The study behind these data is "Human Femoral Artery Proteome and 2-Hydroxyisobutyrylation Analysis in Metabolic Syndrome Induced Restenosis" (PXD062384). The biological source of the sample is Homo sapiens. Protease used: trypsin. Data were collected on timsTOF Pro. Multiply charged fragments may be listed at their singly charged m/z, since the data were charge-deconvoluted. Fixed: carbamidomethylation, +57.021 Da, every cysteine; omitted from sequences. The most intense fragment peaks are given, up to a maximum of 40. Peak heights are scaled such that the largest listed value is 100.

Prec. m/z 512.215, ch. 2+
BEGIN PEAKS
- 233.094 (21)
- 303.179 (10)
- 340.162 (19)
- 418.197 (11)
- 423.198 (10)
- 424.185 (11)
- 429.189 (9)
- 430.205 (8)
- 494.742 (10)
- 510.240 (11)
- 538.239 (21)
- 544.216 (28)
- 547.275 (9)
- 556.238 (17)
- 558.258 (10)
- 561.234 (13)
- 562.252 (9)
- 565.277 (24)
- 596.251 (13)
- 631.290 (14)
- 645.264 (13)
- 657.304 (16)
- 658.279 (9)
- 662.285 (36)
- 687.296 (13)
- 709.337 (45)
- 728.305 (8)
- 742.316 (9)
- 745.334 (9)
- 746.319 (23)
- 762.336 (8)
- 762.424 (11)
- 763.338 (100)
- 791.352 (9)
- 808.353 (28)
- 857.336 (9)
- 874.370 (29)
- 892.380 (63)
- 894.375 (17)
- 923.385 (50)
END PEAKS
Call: METTHSFGN
Confidence: near certain
PTMs: none | Chemical formula: C42H62N12O16S | Intensity explained: 48% | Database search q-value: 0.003 | Protein: Lipoma-preferred partner (LPP, Q93052) | Position in protein: 23-31 | Species: Homo sapiens | Neutral mass: 1022.415 Da | Cleavage: one end was not made by the enzyme | Order not shown by the fragments: S6-N9
Peak annotations: a2 (233.094), TTH internal (340.162), y4 (424.185), HSFG internal (429.189), y5-NH3 (544.216), y5 (561.234), y6-NH3 (645.264), y6 (662.285), y7-H2O (745.334), y7-NH3 (746.319), y7 (763.338), y8-H2O (874.370), y8 (892.380)